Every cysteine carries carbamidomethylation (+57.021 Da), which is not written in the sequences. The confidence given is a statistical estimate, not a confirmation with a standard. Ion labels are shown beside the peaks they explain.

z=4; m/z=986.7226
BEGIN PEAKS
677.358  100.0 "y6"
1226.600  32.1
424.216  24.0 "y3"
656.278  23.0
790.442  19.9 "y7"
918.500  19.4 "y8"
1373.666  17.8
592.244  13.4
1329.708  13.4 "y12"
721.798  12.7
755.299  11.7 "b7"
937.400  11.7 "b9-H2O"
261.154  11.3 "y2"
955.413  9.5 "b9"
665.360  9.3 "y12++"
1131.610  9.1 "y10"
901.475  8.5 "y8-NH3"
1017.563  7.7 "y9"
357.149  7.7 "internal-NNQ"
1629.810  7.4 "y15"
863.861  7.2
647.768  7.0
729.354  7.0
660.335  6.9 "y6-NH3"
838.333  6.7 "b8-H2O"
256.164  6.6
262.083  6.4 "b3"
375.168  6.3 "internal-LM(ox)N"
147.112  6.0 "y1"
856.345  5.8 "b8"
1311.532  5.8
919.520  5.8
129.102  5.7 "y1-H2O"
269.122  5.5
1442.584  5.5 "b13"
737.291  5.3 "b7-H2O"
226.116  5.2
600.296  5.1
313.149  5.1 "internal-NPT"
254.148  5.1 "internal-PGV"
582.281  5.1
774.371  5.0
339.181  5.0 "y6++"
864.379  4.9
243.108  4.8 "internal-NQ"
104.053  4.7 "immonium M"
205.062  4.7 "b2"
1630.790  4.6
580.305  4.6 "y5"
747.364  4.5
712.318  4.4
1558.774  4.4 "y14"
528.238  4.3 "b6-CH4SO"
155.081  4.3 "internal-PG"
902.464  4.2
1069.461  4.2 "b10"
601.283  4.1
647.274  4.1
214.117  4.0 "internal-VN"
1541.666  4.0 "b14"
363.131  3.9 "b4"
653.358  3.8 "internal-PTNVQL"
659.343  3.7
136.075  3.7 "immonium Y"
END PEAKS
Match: M(ox)GGTTQYTVNNQMVNATLM(ox)NIADNPTNVQLPGVYNK
Match confidence: very high
Formula: C166H267N47O58S3; Calculated mass: 3942.8550 Da; Mass error: +1.6 ppm; Cleavages seen: 21 of 35; Residues the ladder does not order: M1-G2, T5-Y7, N11-M13, N15-I21, D23-N24, P25-T26, G32-V33

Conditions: Taxon: Marchantia polymorpha. The sample: run type: fraction series; material: thallus with rhizoids; pooled conditions: Tak-1, Tak-2, Mpfer-1, Mpmri-1; extract: strong cation exchange fractionation; fraction: SCX fraction 6. Enzyme: trypsin. Spectra were acquired by HCD fragmentation; the instrument was Q Exactive Plus.